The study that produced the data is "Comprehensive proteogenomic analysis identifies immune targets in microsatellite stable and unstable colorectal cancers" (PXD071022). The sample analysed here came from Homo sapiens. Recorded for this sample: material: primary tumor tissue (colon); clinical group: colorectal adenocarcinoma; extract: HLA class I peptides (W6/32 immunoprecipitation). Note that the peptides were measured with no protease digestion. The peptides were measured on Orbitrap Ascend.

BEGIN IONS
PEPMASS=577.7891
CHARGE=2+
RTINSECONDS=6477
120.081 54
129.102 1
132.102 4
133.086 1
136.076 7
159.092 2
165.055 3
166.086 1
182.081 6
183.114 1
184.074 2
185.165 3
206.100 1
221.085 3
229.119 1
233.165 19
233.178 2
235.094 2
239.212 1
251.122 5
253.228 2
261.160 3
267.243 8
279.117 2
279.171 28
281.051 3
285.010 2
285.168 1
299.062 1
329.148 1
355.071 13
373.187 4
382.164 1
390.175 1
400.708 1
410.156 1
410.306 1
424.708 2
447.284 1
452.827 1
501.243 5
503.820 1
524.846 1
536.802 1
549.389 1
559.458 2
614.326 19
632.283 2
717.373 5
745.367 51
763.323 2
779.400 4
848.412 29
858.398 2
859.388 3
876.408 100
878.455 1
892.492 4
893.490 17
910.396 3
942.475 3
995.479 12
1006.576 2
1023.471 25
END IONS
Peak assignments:
b7+: 876.408
imm. F: 120.081
b6+: 745.367
a7+: 848.412
y2+: 279.171
b8+: 1023.471
b5+: 614.326
a8+: 995.479
a6+: 717.373
b4+: 501.243
b4++: 251.122
b6++: 373.187
y1+: 132.102
b7-NH3+: 859.388
y2-H2O+: 261.160
internal-MF: 279.117
b7-H2O+: 858.398
b2+: 285.168
internal-MMF: 410.156
Top candidate: QRSEIMMFI
P(correct): 99%
Modifications: none
Monoisotopic mass: 1153.5624 Da
Mass error: +1.1 ppm
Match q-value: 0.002
Protein: Protein EFR3 homolog A (EFR3A, Q14156)
Location: 397-405
Neutral mass: 1153.564 Da
Order not fixed by the main ion series: Q1-R2, S3-E4